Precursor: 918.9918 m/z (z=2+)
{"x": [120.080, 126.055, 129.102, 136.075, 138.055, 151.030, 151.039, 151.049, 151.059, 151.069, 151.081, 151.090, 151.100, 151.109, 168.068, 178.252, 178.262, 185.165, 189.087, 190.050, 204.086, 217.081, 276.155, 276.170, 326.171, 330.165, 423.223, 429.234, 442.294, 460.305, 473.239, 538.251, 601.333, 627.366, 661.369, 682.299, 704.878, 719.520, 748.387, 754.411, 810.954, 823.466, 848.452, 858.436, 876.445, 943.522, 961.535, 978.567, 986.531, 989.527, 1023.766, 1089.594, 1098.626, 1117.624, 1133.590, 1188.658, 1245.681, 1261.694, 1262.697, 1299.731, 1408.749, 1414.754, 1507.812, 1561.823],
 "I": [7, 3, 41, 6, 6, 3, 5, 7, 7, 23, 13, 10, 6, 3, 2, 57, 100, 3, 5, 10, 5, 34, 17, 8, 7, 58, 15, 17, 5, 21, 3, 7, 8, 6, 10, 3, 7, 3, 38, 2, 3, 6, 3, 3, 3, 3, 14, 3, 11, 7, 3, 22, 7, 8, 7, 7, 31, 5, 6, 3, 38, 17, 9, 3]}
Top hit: SELVYGAKLQPLDFKE (99%)
Formula: C85H133N19O26
Calculated monoisotopic mass: 1835.9669 Da
Error: +1.2 ppm
Bonds covered: 12 of 15
Protein's organism: Homo sapiens
Order taken from the database: S1-E2, P11-L12, K15-E16
Fragment annotation: 120.080 = Imm-F | 136.075 = Imm-Y | 189.087 = a2 | 217.081 = b2 | 276.155 = y2 | 276.170 = internal FK | 326.171 = internal PLD | 330.165 = b3 | 423.223 = y3 | 429.234 = b4 | 473.239 = internal PLDF | 538.251 = y4 | 601.333 = internal PLDFK | 704.878 = y12^2+ | 748.387 = y6 | 754.411 = y13^2+ | 810.954 = y14^2+ | 848.452 = b8 | 858.436 = y7-H2O | 876.445 = y7 | 943.522 = b9-H2O | 961.535 = b9 | 989.527 = y8 | 1089.594 = b10 | 1117.624 = y9 | 1188.658 = y10 | 1245.681 = y11 | 1299.731 = b12 | 1408.749 = y12 | 1414.754 = b13 | 1507.812 = y13 | 1561.823 = b14

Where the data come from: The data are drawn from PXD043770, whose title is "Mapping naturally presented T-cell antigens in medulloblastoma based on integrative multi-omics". Organism: Homo sapiens. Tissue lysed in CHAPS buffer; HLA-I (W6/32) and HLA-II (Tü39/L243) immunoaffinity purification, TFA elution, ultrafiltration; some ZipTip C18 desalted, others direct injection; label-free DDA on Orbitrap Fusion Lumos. Experimental condition: material: brain tumor tissue; clinical group: medulloblastoma; extract: HLA class II immunoprecipitation (Tü39 and L243). These peptides were analyzed without prior protease digestion. MS instrument: Orbitrap Fusion Lumos | fragmentation: HCD.